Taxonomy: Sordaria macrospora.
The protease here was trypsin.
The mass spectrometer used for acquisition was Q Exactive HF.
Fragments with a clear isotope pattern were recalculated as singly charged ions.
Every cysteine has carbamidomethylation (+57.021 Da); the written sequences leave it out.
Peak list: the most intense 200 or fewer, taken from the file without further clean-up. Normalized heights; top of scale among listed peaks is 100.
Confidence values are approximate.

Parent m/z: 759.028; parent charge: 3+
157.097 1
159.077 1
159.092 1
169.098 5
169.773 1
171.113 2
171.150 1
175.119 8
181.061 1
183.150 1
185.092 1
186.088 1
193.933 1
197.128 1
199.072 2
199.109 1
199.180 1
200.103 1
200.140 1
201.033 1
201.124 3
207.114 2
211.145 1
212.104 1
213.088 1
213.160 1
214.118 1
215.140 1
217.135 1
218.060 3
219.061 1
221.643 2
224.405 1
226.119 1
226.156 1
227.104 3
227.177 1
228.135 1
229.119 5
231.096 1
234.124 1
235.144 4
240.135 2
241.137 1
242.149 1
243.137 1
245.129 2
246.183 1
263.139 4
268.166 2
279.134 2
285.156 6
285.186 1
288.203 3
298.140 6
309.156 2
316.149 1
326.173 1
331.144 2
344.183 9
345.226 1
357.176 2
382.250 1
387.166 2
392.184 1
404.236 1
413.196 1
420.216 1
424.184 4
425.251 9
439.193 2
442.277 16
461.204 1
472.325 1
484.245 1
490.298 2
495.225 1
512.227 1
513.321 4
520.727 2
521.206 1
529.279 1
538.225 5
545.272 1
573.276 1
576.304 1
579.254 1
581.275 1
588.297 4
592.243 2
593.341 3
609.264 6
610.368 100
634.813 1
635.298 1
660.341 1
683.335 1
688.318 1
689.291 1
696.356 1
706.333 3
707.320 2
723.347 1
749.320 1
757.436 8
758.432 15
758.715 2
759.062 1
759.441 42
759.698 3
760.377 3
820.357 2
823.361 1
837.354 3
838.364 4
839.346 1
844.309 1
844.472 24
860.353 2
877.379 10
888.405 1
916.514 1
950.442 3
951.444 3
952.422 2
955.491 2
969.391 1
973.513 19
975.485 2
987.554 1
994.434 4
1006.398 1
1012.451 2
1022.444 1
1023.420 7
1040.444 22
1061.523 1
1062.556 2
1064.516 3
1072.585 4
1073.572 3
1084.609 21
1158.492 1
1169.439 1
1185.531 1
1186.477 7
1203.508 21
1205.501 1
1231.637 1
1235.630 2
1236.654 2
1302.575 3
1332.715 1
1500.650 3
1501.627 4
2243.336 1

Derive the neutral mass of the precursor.
Applying (m/z − 1.00728) × 3 yields 2274.062 Da.

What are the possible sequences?
APPNDNPNGYYVESFPAPGLR (confidence 0.99)

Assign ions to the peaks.
b2	169.098
int. GL	171.113
y1	175.119
int. VE-CO	201.124
int. PN	212.104
int. FP-CO	217.135
y4++	221.643
int. APG	226.119
int. VE	229.119
int. YV-CO	235.144
int. FP	245.129
int. YV	263.139
int. PGL	268.166
y2	288.203
int. VES-H2O	298.140
int. PPN	309.156
int. VES	316.149
y3	345.226
int. YVE	392.184
int. PPND	424.184
y4-NH3	425.251
y4	442.277
int. ESFP	461.204
b5	495.225
y5	513.321
int. PPNDN	538.225
b6-NH3	592.243
y6-NH3	593.341
b6	609.264
y6	610.368
b7-NH3	689.291
b8	820.357
y8	844.472
b9-NH3	860.353
b9	877.379
y9-H2O	955.491
y9	973.513
a10	1012.451
b10-H2O	1022.444
b10-NH3	1023.420
b10	1040.444
y10	1072.585
b11-NH3	1186.477
b11	1203.508
y11	1235.630
b12	1302.575
b14-H2O	1500.650
b14-NH3	1501.627

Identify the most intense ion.
You are looking at y6 at m/z 610.368, which corresponds to the last 6 residues (PAPGLR), charge 1+.

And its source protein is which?
Uncharacterized protein (SMACR_00524, A0A8S9A2V8), residues 2 to 22.